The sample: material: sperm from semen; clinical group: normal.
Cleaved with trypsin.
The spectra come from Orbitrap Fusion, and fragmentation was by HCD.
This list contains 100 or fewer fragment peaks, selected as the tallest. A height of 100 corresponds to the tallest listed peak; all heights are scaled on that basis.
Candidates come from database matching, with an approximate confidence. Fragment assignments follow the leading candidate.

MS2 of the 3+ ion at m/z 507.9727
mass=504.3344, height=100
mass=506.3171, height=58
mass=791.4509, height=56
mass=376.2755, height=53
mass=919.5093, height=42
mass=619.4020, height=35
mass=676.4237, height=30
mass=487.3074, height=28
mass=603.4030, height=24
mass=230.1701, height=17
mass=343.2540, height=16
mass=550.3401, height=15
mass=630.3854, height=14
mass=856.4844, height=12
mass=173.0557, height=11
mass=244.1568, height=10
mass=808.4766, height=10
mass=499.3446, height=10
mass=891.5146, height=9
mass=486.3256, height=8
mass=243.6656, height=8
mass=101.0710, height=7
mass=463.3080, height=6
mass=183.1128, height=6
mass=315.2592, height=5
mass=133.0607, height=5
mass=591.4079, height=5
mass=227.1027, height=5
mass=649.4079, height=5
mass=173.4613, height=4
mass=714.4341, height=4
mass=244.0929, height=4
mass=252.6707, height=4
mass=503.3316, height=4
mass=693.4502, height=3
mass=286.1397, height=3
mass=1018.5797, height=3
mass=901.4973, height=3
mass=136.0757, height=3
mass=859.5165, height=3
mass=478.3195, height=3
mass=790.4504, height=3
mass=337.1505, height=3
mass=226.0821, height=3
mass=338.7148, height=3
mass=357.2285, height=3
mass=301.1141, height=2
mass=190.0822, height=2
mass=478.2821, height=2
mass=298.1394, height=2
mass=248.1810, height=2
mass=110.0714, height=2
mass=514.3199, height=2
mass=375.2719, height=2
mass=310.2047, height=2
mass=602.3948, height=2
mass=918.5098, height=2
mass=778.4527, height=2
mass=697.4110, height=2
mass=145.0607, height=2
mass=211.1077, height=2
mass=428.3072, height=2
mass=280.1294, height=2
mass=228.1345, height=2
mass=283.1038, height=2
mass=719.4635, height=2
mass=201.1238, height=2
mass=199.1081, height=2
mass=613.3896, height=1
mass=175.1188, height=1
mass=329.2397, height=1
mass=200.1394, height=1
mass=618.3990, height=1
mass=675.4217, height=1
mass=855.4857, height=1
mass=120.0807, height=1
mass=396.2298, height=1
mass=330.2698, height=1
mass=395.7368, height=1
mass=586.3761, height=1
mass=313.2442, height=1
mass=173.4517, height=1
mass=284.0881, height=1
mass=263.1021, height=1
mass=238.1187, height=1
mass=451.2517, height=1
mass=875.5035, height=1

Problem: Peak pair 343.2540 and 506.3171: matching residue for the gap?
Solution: The step is 163.0631; tyrosine (Y) has residue mass 163.0633 and matches it.

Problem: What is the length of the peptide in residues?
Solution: The peptide has 9 residues.

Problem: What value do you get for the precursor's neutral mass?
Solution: That works out to 1520.896 Da: (m/z − 1.00728) × 3.

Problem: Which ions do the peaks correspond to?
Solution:
376.2755,y1 +K[TMT6plex]
504.3344,y2 +Q
252.6707,y2²⁺
603.4030,y3 +V
343.2540,b1 +[TMT6plex]-I
506.3171,b2 +Y
619.4020,b3 +I
676.4237,b4 +G
791.4509,b5 +D
919.5093,b6 +Q
1018.5797,b7 +V
486.3256,y2-H2O
487.3074,y2-NH3
244.1568,y2-NH3²⁺
586.3761,y3-NH3
714.4341,y4-NH3
901.4973,b6-H2O
315.2592,a1
478.3195,a2
591.4079,a3
891.5146,a6
145.0607,internal-GD-CO
173.0557,internal-GD
200.1394,internal-QV-CO
228.1345,internal-QV
244.0929,internal-DQ
286.1397,internal-IGD
301.1141,internal-GDQ
101.0710,imm(Q)
136.0757,imm(Y)
230.1701,intact tag

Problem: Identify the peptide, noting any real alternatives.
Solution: [TMT6plex]-IYIGDQVQK[TMT6plex] [99%]

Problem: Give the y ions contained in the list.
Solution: y1, y2 and y3.

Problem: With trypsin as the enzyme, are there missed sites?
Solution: No.